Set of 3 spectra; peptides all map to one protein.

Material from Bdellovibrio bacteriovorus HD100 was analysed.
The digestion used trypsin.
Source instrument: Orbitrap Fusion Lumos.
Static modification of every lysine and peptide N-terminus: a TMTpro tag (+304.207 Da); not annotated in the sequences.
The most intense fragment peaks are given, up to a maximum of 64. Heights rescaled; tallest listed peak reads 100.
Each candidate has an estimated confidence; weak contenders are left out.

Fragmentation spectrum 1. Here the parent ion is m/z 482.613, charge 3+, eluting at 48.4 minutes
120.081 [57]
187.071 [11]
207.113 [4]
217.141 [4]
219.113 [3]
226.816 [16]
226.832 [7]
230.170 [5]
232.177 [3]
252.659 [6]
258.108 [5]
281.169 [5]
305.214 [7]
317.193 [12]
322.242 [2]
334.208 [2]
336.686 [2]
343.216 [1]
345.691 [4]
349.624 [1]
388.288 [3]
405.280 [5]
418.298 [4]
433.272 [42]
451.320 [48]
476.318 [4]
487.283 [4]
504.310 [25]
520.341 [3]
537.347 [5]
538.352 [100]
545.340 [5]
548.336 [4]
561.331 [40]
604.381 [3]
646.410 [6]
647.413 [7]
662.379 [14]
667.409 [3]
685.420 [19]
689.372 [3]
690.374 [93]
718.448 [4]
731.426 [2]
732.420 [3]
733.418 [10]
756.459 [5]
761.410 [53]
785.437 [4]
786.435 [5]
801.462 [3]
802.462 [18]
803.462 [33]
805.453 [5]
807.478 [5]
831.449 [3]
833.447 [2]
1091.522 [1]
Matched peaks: 451.320 (y1), 538.352 (y2), 685.420 (y3), 343.216 (y3^2+), 756.459 (y4), 433.272 (b1), 504.310 (b2), 561.331 (b3), 690.374 (b4), 761.410 (b5), 520.341 (y2-H2O), 667.409 (y3-H2O), 334.208 (y3-H2O^2+), 487.283 (b2-NH3), 405.280 (a1), 476.318 (a2), 662.379 (a4), 733.418 (a5), 187.071 (internal GE), 219.113 (internal AF), 258.108 (internal AGE), 120.081 (imm F), 305.214 (whole tag)
Likeliest peptide: QAGEAFSK
Reliability: 99%

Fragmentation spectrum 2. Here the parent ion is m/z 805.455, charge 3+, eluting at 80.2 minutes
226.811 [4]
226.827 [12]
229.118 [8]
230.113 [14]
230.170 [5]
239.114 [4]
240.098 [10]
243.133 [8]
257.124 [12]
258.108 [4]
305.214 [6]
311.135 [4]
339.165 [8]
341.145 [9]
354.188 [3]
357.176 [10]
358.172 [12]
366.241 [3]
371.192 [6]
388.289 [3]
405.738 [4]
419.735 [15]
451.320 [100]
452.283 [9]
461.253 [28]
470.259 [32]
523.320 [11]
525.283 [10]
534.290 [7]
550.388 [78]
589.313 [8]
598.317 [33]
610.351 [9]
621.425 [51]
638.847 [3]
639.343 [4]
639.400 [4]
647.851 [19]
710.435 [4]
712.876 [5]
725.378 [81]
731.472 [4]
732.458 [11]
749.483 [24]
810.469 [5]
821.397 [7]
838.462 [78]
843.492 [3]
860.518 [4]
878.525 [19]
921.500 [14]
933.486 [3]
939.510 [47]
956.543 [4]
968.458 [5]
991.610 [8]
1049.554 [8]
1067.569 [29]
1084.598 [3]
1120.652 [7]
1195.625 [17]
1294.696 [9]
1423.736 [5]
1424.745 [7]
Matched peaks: 451.320 (y1), 550.388 (y2), 621.425 (y3), 749.483 (y4), 878.525 (y5), 991.610 (y6), 1120.652 (y7), 452.283 (b1), 523.320 (b2), 610.351 (b3), 725.378 (b4), 838.462 (b5), 939.510 (b6), 1067.569 (b7), 1195.625 (b8), 1294.696 (b9), 1423.736 (b10), 731.472 (y4-H2O), 732.458 (y4-NH3), 860.518 (y5-H2O), 921.500 (b6-H2O), 1049.554 (b7-H2O), 810.469 (a5), 229.118 (internal DI), 230.113 (internal TQ), 240.098 (internal EQ-H2O), 243.133 (internal EL), 257.124 (internal QQ), 258.108 (internal EQ), 339.165 (internal QVE-H2O), 357.176 (internal QVE), 358.172 (internal TQQ), 371.192 (internal LEQ), 470.259 (internal QVEL), 305.214 (whole tag), 1424.745 (b10 isotope)
Likeliest peptide: FASDITQQVELEQAVK
Reliability: 99%

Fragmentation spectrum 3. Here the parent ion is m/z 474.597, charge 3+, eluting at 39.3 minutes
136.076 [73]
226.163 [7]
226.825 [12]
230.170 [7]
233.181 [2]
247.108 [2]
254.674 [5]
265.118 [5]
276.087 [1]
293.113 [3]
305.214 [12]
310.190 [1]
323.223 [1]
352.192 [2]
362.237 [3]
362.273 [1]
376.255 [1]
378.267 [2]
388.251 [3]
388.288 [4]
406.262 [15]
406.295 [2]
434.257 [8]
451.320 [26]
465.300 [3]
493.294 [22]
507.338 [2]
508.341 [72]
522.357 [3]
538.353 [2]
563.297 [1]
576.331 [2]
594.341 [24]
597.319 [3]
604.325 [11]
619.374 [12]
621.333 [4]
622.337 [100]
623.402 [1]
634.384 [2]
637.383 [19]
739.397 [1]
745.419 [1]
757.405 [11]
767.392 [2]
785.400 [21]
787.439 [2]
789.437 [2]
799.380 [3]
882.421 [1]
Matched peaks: 451.320 (y1), 226.163 (y1^2+), 508.341 (y2), 254.674 (y2^2+), 637.383 (y3), 406.262 (b1), 493.294 (b2), 622.337 (b3), 785.400 (b4), 619.374 (y3-H2O), 310.190 (y3-H2O^2+), 604.325 (b3-H2O), 767.392 (b4-H2O), 378.267 (a1), 465.300 (a2), 594.341 (a3), 757.405 (a4), 265.118 (internal EY-CO), 293.113 (internal EY), 136.076 (imm Y), 305.214 (whole tag)
Likeliest peptide: TSEYEGK
Reliability: 98%

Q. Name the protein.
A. Methyl-accepting chemotaxis protein (mcpA, Q6MJE7).

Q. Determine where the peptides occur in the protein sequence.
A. TSEYEGK (163-169), FASDITQQVELEQAVK (396-411), QAGEAFSK (636-643).

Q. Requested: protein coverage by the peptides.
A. The sequence coverage is 31 of 716 residues, equal to 4%.